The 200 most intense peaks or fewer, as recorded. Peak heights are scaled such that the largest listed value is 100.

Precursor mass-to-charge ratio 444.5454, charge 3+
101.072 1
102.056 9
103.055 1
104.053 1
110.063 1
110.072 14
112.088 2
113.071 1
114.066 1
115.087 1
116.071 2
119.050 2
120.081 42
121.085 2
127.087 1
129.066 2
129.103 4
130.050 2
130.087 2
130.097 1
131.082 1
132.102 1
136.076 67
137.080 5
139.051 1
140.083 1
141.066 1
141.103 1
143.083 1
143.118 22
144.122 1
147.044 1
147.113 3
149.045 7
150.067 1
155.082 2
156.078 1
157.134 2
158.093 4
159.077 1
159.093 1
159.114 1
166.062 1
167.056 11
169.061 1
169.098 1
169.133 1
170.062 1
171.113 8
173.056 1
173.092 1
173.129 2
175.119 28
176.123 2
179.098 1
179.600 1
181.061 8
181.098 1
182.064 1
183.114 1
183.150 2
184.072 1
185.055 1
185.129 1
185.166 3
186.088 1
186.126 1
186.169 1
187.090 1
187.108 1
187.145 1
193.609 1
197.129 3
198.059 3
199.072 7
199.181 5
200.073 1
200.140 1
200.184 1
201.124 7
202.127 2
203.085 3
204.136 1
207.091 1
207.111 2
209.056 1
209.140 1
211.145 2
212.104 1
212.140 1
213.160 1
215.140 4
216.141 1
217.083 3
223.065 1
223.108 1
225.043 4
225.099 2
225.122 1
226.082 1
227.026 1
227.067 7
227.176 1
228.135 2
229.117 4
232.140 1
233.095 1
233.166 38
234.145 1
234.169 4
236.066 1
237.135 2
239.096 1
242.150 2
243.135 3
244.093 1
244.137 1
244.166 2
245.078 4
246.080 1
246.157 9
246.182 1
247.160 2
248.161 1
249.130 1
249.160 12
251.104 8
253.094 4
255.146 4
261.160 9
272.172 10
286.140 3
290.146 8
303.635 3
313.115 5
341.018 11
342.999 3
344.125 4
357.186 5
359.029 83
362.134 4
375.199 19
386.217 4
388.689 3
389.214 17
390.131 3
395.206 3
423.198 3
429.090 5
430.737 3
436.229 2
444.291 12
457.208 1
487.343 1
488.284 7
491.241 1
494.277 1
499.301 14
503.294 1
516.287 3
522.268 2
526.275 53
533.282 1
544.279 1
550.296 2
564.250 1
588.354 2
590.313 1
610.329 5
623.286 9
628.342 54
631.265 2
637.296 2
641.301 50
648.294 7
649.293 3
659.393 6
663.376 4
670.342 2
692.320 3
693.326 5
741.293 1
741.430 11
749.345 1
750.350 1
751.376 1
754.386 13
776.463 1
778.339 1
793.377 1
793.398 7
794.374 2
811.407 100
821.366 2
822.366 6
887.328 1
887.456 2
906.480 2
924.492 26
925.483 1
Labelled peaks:
mz,ion
175.119,y(1) +R
290.146,y(2) +D
389.214,y(3) +V
526.275,y(4) +H
641.301,y(5) +D
754.386,y(6) +L
811.407,y(7) +G
924.492,y(8) +L
544.279,y(9)^2 +Y
245.078,b(2) +ED
158.093,y(1)-17
623.286,y(5)-18
793.398,y(7)-18
794.374,y(7)-17
906.480,y(8)-18
227.067,b(2)-18
390.131,b(3)-18
102.056,a(1)
217.083,a(2)
143.118,int LG-28
171.113,int LG
201.124,int LD-28
209.140,int HV-28
225.099,int DH-28
229.117,int LD
237.135,int HV
253.094,int DH
286.140,int GLD
423.198,int GLDH
110.072,imm H
112.088,imm R-17
136.076,imm Y
137.080,imm Y iso1
144.122,int LG-28 iso1
176.123,y(1) iso1
202.127,int LD-28 iso1
246.080,b(2) iso1
Leading candidate: EDYLGLDHVDR
Probability correct: 99%
Calculated monoisotopic mass: 1330.6153 Da | Intensity explained: 45% | Backbone bonds with an ion: 9 of 10 | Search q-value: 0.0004 | Protein: ubiquitinyl hydrolase 1 (SMACR_02643, A0A8S9A397) | Residues: 1137-1147

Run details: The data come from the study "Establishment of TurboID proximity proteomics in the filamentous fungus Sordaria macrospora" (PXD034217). Sample source (organism): Sordaria macrospora. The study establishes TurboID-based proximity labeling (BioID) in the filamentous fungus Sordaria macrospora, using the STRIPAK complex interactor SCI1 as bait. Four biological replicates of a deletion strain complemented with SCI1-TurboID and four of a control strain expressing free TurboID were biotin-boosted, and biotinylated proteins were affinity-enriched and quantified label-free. The proteins were cleaved with trypsin. The spectra were recorded on Q Exactive HF. Note that fragments of known charge are reported as if singly charged.